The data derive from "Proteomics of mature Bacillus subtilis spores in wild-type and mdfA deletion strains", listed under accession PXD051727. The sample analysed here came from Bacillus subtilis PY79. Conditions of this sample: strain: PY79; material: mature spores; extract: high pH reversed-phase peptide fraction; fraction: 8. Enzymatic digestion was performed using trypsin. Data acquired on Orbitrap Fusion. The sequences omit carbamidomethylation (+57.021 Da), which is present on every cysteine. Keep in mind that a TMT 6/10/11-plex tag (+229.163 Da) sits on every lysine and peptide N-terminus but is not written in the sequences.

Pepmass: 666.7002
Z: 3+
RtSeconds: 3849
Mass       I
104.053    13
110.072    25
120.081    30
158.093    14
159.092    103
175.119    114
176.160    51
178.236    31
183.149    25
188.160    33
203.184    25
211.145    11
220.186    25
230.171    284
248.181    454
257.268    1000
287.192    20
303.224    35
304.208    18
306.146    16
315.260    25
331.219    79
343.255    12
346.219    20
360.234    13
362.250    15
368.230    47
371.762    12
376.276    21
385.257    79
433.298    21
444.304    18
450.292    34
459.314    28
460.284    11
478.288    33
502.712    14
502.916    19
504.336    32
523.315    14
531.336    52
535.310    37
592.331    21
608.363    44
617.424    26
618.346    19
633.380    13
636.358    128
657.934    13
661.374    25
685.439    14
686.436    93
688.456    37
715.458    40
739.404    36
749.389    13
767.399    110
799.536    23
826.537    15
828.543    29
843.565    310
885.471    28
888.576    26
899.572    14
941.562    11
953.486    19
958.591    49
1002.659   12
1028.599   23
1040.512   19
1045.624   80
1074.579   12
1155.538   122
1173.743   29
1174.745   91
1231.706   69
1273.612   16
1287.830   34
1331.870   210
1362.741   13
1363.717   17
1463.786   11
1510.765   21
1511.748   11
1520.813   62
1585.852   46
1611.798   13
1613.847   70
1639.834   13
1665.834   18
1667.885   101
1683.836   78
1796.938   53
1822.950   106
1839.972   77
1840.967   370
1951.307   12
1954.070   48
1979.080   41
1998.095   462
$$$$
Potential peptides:
1. TFGTMWSDTKPIR: 99%
PTMs: only the fixed ones
Formula: C85[13C]8H146N20[15N]2O24S
Precursor error: -1.1 ppm
Matched intensity: 43%
Neutral mass: 1997.079 Da
Stretches of unproven order: P11-I12
What each peak is: imm(M) at 104.053 | imm(F) at 120.081 | y1-NH3+ at 158.093 | imm(W) at 159.092 | y1+ at 175.119 | whole tag at 230.171 | a1+ at 303.224 | FGT internal at 306.146 | b1+ at 331.219 | y3-NH3+ at 368.230 | y4++ at 371.762 | y3+ at 385.257 | a2+ at 450.292 | b2+ at 478.288 | y7++ at 523.315 | b3+ at 535.310 | a4+ at 608.363 | b4-H2O+ at 618.346 | b4+ at 636.358 | SDTK internal at 661.374 | a5+ at 739.404 | b5-H2O+ at 749.389 | b5+ at 767.399 | y5-NH3+ at 826.537 | y5+ at 843.565 | y6-NH3+ at 941.562 | b6+ at 953.486 | y6+ at 958.591 | y7-NH3+ at 1028.599 | b7+ at 1040.512 | y7+ at 1045.624 | b8+ at 1155.538 | y8+ at 1231.706 | y9+ at 1362.741 | y10+ at 1463.786 | y11+ at 1520.813 | a10+ at 1585.852 | b10+ at 1613.847 | y12+ at 1667.885 | precursor+ at 1998.095